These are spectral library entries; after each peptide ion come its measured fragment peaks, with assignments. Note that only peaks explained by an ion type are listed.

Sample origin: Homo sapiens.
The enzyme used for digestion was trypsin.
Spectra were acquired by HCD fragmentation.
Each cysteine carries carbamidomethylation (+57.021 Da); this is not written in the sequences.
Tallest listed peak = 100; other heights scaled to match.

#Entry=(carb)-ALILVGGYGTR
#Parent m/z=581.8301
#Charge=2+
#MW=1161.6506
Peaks
129.102,33% "internal VG-CO"
136.076,55% "immonium Y"
157.097,10% "internal VG"
158.092,10% "y1-NH3"
175.119,41% "y1"
185.164,12% "internal LV-CO"
199.181,23% "internal LI-CO"
200.140,12% "a2"
213.159,8% "internal LV"
227.176,13% "internal LI"
228.134,100% "b2"
313.224,13% "a3"
341.218,75% "b3"
454.301,15% "b4"
553.272,20% "y5"
593.273,7% "y6-NH3"
610.294,86% "y6"
709.361,69% "y7"
822.446,73% "y8"
935.534,14% "y9"
Estimated confidence: 0.99

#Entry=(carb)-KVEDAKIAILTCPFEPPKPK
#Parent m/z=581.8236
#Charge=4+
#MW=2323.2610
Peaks
226.154,24% "y2-H2O"
244.165,32% "y2"
298.212,9% "internal IAI"
323.207,38% "internal PPK"
372.223,15% "a3"
374.169,13% "internal PFE"
470.267,21% "y8(2+)"
550.280,15% "y9(2+)"
566.365,100% "y5"
600.805,9% "y10(2+)"
657.351,14% "y11(2+)"
677.394,9% "y6-H2O"
695.406,11% "y6"
697.350,40% "b6-NH3"
713.890,9% "y12(2+)"
714.379,28% "b6"
810.430,15% "b7-NH3"
881.468,14% "b8-NH3"
898.494,13% "b8"
939.529,72% "y8"
1099.557,18% "y9"
1200.613,16% "y10"
Estimated confidence: 0.98